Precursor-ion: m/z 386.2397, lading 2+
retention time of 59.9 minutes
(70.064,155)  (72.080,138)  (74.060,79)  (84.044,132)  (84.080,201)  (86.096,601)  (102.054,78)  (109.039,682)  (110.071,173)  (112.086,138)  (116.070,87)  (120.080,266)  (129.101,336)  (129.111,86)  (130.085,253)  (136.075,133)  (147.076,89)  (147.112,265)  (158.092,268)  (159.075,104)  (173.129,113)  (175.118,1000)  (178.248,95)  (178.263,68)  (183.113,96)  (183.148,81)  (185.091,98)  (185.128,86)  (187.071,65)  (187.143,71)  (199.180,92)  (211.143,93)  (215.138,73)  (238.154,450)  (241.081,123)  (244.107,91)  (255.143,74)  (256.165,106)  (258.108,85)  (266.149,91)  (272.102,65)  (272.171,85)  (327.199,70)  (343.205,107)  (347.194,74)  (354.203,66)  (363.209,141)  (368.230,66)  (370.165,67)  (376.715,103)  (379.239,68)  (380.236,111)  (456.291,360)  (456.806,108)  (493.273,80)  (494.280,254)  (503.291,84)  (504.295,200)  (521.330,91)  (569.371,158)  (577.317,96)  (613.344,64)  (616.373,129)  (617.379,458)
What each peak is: 175.12 [y1], 272.17 [y2], 343.21 [y3], 456.29 [y4], 569.37 [y5], 158.09 [y1-17], 255.14 [y2-17], 327.20 [y6-17^2], 185.09 [b2-18], 74.06 [a1], 70.06 [imm P], 86.10 [imm L/I], 112.09 [imm R-17], 129.11 [imm R]
Proposed sequence: TTILAPR
Estimated confidence: very strong, 98%
PTMs: none
Chemical formula: C34H62N10O10
Calculated monoisotopic mass: 770.4650 Da
Share of listed intensity explained: 31%
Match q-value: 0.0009
Neutral mass: 770.465 Da
Residues the ladder does not order: none

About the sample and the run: The sample: organism: Saccharomyces cerevisiae. Proteins were digested with trypsin. Fragmentation method: HCD.